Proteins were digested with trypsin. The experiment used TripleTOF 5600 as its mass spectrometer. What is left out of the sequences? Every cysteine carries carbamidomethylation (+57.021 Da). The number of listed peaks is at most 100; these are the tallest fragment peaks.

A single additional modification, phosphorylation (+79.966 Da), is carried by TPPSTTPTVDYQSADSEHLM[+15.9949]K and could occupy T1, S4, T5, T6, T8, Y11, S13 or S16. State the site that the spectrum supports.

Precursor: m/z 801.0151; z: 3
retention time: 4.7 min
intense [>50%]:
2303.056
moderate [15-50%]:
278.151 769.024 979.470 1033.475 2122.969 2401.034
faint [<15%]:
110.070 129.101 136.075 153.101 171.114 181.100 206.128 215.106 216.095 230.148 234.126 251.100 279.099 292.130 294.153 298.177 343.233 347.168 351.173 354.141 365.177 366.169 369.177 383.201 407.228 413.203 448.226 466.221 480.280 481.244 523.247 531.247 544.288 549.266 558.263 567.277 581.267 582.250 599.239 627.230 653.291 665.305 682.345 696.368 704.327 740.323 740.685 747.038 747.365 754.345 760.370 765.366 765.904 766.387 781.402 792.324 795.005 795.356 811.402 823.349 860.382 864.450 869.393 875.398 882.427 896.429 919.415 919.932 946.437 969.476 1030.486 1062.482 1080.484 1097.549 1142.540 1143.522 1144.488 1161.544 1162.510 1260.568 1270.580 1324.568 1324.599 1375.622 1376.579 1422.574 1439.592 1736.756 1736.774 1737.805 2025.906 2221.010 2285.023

Evidence: y18 at 2025.906 and y19 at 2122.969. Fits T1. Does not fit S4. A modification at T1 accounts for y18 at 2025.906 and y19 at 2122.969, whereas one at T5 does not. Evidence: y16(2+) at 919.415, y18 at 2025.906 and y19 at 2122.969. Fits T1. Does not fit T6. T1 is the modified position, so the peptide reads T[+79.9663]PPSTTPTVDYQSADSEHLM[+15.9949]K.

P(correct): 99%
Peak labels:
2401.034: parent
1033.475: y9
278.151: b3-H3PO4
2122.969: y19
979.470: b10-H3PO4
946.437: y8
875.398: y7
181.100: b2-H3PO4
567.277: b6-H3PO4
544.288: y4
864.450: b9-H3PO4
136.075: imm. Y
760.370: y6
413.203: internal-PTVD
765.366: b8-H3PO4
2025.906: y18
294.153: y2
549.266: y10-CH4SO(2+)
1736.774: y15
795.005: parent-H2O(3+)
811.402: y7-CH4SO
1142.540: b11-H3PO4
354.141: internal-SEH
407.228: y3
919.415: y16(2+)
1143.522: y10-H2O
1324.599: y11
466.221: b5-H3PO4
1270.580: b12-H3PO4
1439.592: y12
343.233: y3-CH4SO
860.382: y15-NH3(2+)
1375.622: y12-CH4SO
1144.488: y10-NH3
696.368: y6-CH4SO
581.267: y10(2+)
704.327: internal-PTVDYQ
365.177: b4-H3PO4
298.177: internal-PTV
1422.574: y12-NH3
110.070: imm. H